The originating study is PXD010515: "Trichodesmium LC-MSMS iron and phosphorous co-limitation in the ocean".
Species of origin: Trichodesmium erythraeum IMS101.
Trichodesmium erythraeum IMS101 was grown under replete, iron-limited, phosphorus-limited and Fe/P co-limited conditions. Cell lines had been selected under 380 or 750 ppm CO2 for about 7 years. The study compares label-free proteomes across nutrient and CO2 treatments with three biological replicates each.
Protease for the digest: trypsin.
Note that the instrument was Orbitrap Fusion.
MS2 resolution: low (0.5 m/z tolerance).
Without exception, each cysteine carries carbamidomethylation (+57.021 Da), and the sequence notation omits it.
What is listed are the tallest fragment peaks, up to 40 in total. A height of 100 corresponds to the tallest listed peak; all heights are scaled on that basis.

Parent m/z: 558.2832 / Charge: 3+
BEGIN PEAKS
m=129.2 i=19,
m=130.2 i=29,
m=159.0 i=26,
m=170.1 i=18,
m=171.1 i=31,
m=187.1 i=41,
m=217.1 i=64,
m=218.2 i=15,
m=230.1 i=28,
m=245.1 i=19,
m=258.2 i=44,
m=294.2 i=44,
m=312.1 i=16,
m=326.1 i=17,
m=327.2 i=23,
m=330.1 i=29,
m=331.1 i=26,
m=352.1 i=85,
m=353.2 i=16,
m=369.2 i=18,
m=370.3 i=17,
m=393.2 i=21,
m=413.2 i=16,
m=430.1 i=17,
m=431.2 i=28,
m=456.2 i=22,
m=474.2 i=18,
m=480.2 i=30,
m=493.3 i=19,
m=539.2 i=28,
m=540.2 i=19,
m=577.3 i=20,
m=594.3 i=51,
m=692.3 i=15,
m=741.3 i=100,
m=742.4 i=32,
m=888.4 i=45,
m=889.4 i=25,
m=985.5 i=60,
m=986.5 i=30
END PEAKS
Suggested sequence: AWSEITPFFNSVFK
Chance of being right: 99%
Could also be: -
Monoisotopic mass: 1671.8297 Da; Share of listed intensity explained: 52%; Cleavages seen: 9 of 13; Species: Trichodesmium erythraeum; Residues the ladder does not order: A1-W2, S3-E4, I5-T6, F13-K14
Peak identities: y1-H2O (129.2) | Imm-W (159.0) | a2 (230.1) | b2 (258.2) | y2 (294.2) | y3 (393.2) | b4-H2O (456.2) | b4 (474.2) | y4 (480.2) | y8++ (493.3) | y5-NH3 (577.3) | y5 (594.3) | y6 (741.3) | y6 13C (742.4) | y7 (888.4) | y7 13C (889.4) | y8 (985.5) | y8 13C (986.5)